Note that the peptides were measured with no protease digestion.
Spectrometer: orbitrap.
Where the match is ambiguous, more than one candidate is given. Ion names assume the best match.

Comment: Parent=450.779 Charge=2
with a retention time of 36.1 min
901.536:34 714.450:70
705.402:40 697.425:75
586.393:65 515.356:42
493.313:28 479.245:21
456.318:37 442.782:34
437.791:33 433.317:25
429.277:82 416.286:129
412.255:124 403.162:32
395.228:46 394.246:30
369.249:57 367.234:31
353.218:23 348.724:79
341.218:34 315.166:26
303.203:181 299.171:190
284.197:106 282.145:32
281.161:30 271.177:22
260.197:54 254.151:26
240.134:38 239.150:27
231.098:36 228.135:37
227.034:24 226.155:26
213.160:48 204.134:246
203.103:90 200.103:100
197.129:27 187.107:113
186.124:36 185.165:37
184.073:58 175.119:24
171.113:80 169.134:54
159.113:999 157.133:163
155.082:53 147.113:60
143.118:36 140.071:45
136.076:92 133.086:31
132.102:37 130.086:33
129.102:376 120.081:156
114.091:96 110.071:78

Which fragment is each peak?
129.102 = y1-H2O, 130.086 = y1-NH3, 147.113 = y1, 159.113 = a2, 186.124 = y2-H2O, 187.107 = b2, 204.134 = y2, 284.197 = internal-AVL, 299.171 = internal-VQA, 303.203 = y3, 315.166 = b3, 369.249 = internal-VLVG, 412.255 = internal-QAVL, 416.286 = y4, 515.356 = y5, 586.393 = y6, 697.425 = b7, 714.450 = y7

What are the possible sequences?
{"SVQAVLVGK": 0.99}

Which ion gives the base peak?
mz=159.113; ion=a2; description=the first 2 residues (SV), charge 1+, minus CO

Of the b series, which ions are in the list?
b2, b3 and b7.

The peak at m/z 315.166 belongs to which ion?
m/z 315.166 is identified as b3, representing the first 3 residues (SVQ), charge 1+.

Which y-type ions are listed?
y1, y2, y3, y4, y5, y6 and y7.